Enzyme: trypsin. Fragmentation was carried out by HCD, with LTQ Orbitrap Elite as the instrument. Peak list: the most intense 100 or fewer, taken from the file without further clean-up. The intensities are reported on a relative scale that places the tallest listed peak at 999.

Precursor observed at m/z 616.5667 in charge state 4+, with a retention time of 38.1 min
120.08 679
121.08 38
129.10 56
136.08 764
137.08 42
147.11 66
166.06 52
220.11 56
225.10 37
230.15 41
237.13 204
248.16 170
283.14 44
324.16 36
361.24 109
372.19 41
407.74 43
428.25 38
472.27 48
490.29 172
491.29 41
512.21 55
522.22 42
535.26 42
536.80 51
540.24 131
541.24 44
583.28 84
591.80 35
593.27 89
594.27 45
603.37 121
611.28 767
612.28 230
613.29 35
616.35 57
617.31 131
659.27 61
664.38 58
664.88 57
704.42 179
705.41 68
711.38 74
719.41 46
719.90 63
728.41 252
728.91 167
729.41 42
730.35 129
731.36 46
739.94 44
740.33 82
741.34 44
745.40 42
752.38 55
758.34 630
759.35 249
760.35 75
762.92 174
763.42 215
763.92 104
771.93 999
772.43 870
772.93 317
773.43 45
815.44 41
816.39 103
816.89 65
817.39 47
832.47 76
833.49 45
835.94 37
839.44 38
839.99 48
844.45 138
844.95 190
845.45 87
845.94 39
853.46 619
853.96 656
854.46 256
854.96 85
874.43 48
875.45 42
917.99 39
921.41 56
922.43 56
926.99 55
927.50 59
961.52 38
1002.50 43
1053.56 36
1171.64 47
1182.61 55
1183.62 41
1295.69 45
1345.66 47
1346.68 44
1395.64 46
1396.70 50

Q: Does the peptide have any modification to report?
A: No modification to report.

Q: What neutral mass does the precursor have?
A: 2462.238 Da, i.e. (m/z − 1.00728) × 4.

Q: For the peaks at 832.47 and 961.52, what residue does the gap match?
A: Observed difference: 129.05. Matching residue: glutamate (E). Residue mass: 129.04.

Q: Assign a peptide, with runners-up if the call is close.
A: {"VHSTDAFYSQRPLEQTIELTK": 0.99}

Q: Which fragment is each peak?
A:
  120.08 F immonium
  121.08 F immonium iso1
  129.10 y1-H2O
  136.08 Y immonium
  137.08 Y immonium iso1
  147.11 y1
  225.10 HS internal
  230.15 y2-H2O
  237.13 b2
  248.16 y2
  324.16 b3
  361.24 y3
  407.74 y7-H2O²⁺
  472.27 y4-H2O
  490.29 y4
  491.29 y4 iso1
  522.22 b5-H2O
  535.26 YSQR internal
  540.24 b5
  541.24 b5 iso1
  583.28 a6
  593.27 b6-H2O
  594.27 b6-H2O iso1
  603.37 y5
  611.28 b6
  612.28 b6 iso1
  613.29 b6 iso2
  664.38 y11²⁺
  664.88 y11²⁺ iso1
  704.42 y6
  705.41 y6 iso1
  719.41 y12-H2O²⁺
  719.90 y12-NH3²⁺
  728.41 y12²⁺
  728.91 y12²⁺ iso1
  729.41 y12²⁺ iso2
  730.35 a7
  740.33 b7-H2O
  741.34 b7-H2O iso1
  758.34 b7
  759.35 b7 iso1
  760.35 b7 iso2
  762.92 y13-H2O²⁺
  763.42 y13-NH3²⁺
  763.92 y13-NH3²⁺ iso1
  771.93 y13²⁺
  772.43 y13²⁺ iso1
  772.93 y13²⁺ iso2
  773.43 y13²⁺ iso3
  815.44 y7-NH3
  816.39 b14²⁺
  816.89 b14²⁺ iso1
  817.39 b14²⁺ iso2
  832.47 y7
  844.45 y14-H2O²⁺
  844.95 y14-NH3²⁺
  845.45 y14-NH3²⁺ iso1
  853.46 y14²⁺
  853.96 y14²⁺ iso1
  854.46 y14²⁺ iso2
  854.96 y14²⁺ iso3
  917.99 y15-H2O²⁺
  921.41 b8
  922.43 b16-NH3²⁺
  926.99 y15²⁺
  927.50 y15²⁺ iso1
  961.52 y8
  1171.64 y10